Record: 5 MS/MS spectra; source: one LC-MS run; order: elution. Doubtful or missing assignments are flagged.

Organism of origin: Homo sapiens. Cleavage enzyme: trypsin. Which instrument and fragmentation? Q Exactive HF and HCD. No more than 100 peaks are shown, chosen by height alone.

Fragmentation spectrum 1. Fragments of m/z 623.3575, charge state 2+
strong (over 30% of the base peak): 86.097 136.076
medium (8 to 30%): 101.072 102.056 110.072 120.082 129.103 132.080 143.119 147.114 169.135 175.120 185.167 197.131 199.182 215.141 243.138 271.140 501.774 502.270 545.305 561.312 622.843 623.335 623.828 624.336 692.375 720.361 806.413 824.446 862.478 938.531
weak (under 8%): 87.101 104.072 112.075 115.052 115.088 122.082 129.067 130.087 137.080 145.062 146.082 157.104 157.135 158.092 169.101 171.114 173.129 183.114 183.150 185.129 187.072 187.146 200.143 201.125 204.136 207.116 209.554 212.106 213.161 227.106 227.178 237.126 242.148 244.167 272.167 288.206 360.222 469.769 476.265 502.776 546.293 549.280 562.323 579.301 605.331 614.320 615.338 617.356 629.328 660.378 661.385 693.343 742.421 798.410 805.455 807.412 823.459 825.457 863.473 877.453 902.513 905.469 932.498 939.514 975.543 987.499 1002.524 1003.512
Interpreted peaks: 147.114: y1, 204.136: y2, 360.222: y4, 545.305: y7, 692.375: y8, 805.455: y9, 862.478: y10, 975.543: y11, 115.052: b2, 271.140: b3, 129.103: y1-18, 130.087: y1-17, 798.410: b9-17, 86.097: immonium L/I, 120.082: immonium F, 87.101: immonium L/I+i, 863.473: y10+i
Call: GGK(fo)IGLFGGAGVGK [65%]; alternatively (fo)-GGKIGLFGGAGVGK [25%]
Same sequence; the site is what is uncertain.

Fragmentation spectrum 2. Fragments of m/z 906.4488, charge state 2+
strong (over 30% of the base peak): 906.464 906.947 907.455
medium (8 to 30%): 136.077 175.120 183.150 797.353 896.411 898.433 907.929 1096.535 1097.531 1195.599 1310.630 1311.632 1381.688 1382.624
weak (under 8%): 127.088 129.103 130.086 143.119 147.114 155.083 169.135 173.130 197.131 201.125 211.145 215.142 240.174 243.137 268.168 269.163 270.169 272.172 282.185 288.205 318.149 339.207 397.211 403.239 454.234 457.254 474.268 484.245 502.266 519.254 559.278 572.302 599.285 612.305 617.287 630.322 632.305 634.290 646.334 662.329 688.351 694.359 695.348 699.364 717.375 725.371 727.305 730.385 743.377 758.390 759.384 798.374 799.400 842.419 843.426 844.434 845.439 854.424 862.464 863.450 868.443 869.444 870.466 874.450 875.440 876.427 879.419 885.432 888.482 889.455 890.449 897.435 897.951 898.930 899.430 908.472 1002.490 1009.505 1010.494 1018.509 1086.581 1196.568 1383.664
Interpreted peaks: 175.120: y1, 519.254: y4, 634.290: y5, 797.353: y6, 896.411: y7, 1009.505: y8, 1096.535: y9, 1195.599: y10, 1310.630: y11, 1381.688: y12, 318.149: b3, 502.266: b5, 617.287: b6, 599.285: b6-18, 897.435: precursor-18^2, 897.951: precursor-17^2, 268.168: internal GPI, 339.207: internal GPIA, 397.211: internal PIAD, 136.077: immonium Y, 1097.531: y9+i, 1311.632: y11+i
Call: YGPIADVSIVYDQ(deam)QSR [55%]; alternatively YGPIADVSIVYDQQ(deam)SR [40%]
Same sequence; the site is what is uncertain.

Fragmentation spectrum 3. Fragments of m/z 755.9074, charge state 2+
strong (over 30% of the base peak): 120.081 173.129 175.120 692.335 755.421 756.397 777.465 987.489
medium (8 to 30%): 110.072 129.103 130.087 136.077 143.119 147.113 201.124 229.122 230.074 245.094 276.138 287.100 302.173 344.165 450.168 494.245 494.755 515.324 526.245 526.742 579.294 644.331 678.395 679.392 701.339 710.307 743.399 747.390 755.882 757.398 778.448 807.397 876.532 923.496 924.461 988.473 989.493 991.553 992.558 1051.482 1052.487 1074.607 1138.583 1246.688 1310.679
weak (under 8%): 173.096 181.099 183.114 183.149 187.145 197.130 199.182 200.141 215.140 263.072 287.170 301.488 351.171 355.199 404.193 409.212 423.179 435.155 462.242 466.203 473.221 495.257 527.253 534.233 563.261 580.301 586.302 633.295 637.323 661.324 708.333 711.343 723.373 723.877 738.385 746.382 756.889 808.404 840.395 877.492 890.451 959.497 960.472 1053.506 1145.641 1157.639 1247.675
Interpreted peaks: 175.120: y1, 515.324: y4, 678.395: y5, 777.465: y6, 876.532: y7, 991.553: y8, 1138.583: y9, 1310.679: y11, 201.124: b2, 302.173: b3, 1246.688: y11-64, 183.114: b2-18, 355.199: b4-18, 173.129: a2, 747.390: precursor-17^2, 435.155: internal TAM(ox)D, 136.077: immonium Y, 679.392: y5+i, 992.558: y8+i
Call: TVTAM(ox)DVVYALK(fo)R [90%]
Modifications: oxidation on M5 and formylation on K12 | Molecular formula: C66H111N17O21S | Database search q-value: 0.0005

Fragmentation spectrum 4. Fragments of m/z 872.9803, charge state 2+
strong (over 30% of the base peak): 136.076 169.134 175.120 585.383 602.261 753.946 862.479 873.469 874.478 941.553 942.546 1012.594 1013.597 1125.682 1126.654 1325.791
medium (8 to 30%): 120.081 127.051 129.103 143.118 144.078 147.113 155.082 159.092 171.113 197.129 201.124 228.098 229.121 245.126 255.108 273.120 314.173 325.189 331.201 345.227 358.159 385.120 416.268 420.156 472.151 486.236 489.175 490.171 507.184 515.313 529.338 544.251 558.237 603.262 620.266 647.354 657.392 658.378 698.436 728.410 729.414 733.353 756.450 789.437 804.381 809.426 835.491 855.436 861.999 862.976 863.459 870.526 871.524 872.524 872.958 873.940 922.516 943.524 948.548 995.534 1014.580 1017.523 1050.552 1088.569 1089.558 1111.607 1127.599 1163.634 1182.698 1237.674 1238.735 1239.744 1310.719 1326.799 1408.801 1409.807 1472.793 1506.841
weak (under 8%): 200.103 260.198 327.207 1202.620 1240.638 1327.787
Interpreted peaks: 175.120: y1, 345.227: y3, 416.268: y4, 529.338: y5, 870.526: y8, 941.553: y9, 1012.594: y10, 1125.682: y11, 1238.735: y12, 1325.791: y13, 273.120: b2, 420.156: b3, 507.184: b4, 620.266: b5, 733.353: b6, 804.381: b7, 728.410: y14-17^2, 255.108: b2-18, 489.175: b4-18, 490.171: b4-17, 602.261: b5-18, 1506.841: b15-64, 144.078: a1, 245.126: a2, 603.262: b5-18+i, 871.524: y8+i, 1013.597: y10+i, 1239.744: y12+i, 1326.799: y13+i
Call: (cam)-NTM(ox)SLLAANNLLAGLR [75%]; alternatively another sequence or form [25%]

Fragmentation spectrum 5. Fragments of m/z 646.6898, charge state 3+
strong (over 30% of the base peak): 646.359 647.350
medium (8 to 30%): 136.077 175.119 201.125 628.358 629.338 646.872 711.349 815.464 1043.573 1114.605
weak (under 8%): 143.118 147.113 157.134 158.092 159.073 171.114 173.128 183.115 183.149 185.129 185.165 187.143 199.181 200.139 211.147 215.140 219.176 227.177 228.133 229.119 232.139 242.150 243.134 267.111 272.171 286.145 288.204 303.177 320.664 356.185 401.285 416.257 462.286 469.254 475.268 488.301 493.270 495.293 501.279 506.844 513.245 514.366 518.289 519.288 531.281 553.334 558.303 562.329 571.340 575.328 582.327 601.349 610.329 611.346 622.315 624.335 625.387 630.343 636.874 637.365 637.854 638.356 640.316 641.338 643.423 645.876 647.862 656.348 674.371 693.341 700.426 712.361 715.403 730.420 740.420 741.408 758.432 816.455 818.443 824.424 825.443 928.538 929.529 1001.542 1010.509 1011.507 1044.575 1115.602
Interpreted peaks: 175.119: y1, 288.204: y2, 401.285: y3, 514.366: y4, 700.426: y5, 815.464: y6, 928.538: y7, 1043.573: y8, 1114.605: y9, 267.111: b2, 493.270: b4, 640.316: b5, 320.664: b5^2, 711.349: b6, 356.185: b6^2, 824.424: b7, 1010.509: b9, 158.092: y1-17, 475.268: b4-18, 647.350: b6-64, 693.341: b6-18, 1011.507: b9+i, 1044.575: y8+i, 1115.602: y9+i
Call: EHLLM(ox)ALADLDE(cam)LLIR [40%]; alternatively EHLLM(ox)ALADLD(cam)ELLIR [30%]; alternatively another sequence or form [30%]
Same sequence; the site is what is uncertain.